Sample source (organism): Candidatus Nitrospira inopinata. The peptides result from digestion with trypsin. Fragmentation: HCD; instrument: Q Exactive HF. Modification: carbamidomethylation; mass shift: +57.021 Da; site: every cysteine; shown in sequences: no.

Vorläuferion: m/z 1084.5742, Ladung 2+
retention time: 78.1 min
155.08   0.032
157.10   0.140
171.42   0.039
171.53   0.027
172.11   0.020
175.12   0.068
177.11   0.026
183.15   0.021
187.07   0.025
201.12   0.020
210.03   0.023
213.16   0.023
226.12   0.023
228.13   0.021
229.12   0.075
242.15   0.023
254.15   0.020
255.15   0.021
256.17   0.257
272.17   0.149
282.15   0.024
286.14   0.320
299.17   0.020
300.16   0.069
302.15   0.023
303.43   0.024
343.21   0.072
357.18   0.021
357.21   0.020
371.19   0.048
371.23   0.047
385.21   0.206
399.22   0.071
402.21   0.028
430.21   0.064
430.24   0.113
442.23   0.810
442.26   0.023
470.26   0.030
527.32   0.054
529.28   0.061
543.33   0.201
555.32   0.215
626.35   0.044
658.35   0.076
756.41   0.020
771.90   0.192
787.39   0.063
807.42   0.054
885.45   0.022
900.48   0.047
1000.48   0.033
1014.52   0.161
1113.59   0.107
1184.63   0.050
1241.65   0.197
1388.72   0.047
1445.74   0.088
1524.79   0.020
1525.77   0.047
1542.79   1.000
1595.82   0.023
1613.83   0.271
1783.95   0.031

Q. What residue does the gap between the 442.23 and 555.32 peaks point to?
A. Here the gap is 113.09, a match for leucine or isoleucine (L/I) with its residue mass of 113.08.

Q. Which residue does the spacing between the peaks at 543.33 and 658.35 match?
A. The observed gap, 115.02, agrees with the residue mass of aspartate (D), 115.03.

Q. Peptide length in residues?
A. Number of residues: 21.

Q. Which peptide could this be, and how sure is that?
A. (+43.01)-IVEGIAPGFGAVNLEDISAPR
Match confidence: fairly confident, 90%

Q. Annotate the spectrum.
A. 155.08 = internal-PG | 157.10 = b1 | 175.12 = y1 | 187.07 = internal-EG | 201.12 = internal-IS | 226.12 = internal-APG | 228.13 = internal-NL | 229.12 = internal-VE | 242.15 = internal-GIA | 255.15 = y2-NH3 | 256.17 = b2 | 272.17 = y2 | 282.15 = internal-EGI-H2O | 286.14 = internal-VEG | 300.16 = internal-EGI | 302.15 = internal-PGF | 343.21 = y3 | 357.18 = internal-NLE | 357.21 = a3 | 371.19 = internal-EGIA | 385.21 = b3 | 399.22 = internal-VEGI | 430.21 = internal-PGFGA | 430.24 = y4 | 442.23 = b4 | 527.32 = a5 | 529.28 = internal-PGFGAV | 543.33 = y5 | 555.32 = b5 | 626.35 = b6 | 658.35 = y6 | 771.90 = y15^2 | 787.39 = y7 | 807.42 = y16^2 | 900.48 = y8 | 1014.52 = y9 | 1113.59 = y10 | 1184.63 = y11 | 1241.65 = y12 | 1388.72 = y13 | 1445.74 = y14 | 1524.79 = y15-H2O | 1525.77 = y15-NH3 | 1542.79 = y15 | 1595.82 = y16-H2O | 1613.83 = y16 | 1783.95 = y18

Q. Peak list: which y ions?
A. y1, y2, y3, y4, y5, y6, y7, y8, y9, y10, y11, y12, y13, y14, y15, y16 and y18.